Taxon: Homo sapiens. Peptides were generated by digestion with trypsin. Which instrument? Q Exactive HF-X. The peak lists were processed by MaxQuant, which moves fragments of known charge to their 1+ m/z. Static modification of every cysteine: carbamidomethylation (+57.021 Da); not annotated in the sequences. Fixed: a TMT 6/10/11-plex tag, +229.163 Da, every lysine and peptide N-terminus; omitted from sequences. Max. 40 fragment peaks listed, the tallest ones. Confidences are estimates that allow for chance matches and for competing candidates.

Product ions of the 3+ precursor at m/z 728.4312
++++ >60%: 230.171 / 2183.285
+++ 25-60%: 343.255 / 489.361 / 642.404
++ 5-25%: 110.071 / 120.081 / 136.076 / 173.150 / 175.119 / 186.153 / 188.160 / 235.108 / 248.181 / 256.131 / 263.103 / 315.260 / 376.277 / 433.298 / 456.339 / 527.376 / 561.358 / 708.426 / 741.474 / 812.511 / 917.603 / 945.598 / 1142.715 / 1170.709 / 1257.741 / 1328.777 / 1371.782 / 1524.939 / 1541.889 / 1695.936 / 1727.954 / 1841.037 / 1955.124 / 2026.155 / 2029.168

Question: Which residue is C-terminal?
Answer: Lysine (K).

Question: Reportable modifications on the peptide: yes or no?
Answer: None to report.

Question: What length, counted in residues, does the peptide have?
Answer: Its length is 16 residues.

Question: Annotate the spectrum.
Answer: 230.171 -> intact tag, 2183.285 -> p, 343.255 -> b1, 642.404 -> b4, 489.361 -> y2, 376.277 -> y1, 315.260 -> a1, 1541.889 -> y12, 812.511 -> b6, 456.339 -> b2, 1371.782 -> y10, 1841.037 -> y15, 741.474 -> b5, 1727.954 -> y14, 256.131 -> APS internal, 527.376 -> b3

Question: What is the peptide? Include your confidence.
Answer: LIADVAPSAIRENDIK (almost certain, 99%)

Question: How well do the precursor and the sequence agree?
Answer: Using the theoretical m/z of 728.4315, one obtains an error of -0.4 ppm.

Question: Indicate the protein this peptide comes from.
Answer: Flap endonuclease 1 (FEN1, P39748), residues 9 to 24.